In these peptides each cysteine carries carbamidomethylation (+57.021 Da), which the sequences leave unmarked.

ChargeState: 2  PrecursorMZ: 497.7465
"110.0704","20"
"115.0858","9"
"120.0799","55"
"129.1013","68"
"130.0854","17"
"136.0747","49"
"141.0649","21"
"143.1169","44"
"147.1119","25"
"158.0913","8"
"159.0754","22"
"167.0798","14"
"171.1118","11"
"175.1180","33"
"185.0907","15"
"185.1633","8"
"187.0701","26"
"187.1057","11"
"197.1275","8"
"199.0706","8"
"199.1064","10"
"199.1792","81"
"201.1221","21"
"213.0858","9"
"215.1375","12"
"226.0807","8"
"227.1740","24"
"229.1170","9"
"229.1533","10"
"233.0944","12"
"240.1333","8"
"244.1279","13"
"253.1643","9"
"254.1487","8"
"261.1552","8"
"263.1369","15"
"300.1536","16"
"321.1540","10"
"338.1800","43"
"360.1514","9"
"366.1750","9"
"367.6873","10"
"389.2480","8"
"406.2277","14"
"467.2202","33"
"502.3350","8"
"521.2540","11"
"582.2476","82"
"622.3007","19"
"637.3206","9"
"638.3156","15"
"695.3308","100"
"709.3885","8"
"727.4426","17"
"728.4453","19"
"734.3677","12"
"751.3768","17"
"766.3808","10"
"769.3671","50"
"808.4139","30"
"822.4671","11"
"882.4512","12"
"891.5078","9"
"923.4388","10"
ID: ADIIDEYR [confident]
Monoisotopic mass: 993.4767 Da | Precursor error: +1.7 ppm | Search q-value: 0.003 | Neutral mass: 993.478 Da | Specificity: one end was not made by the enzyme | Residues whose order the peaks leave open: none
Fragment assignments: 175.1180 -> y1 +R, 338.1800 -> y2 +Y, 467.2202 -> y3 +E, 582.2476 -> y4 +D, 695.3308 -> y5 +I, 808.4139 -> y6 +I, 923.4388 -> y7 +D, 187.0701 -> b2 +AD, 300.1536 -> b3 +I, 158.0913 -> y1-17, 321.1540 -> y2-17, 159.0754 -> a2, 136.0747 -> imm(Y)

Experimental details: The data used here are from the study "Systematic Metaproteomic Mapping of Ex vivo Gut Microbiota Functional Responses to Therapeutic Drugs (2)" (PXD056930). Recorded for this sample: organism: human gut metagenome; material: feces (ex vivo cultured gut microbiota). The peptides come from proteins digested with trypsin. Mass spectrometer: Orbitrap Exploris 480. Fragmentation method: HCD.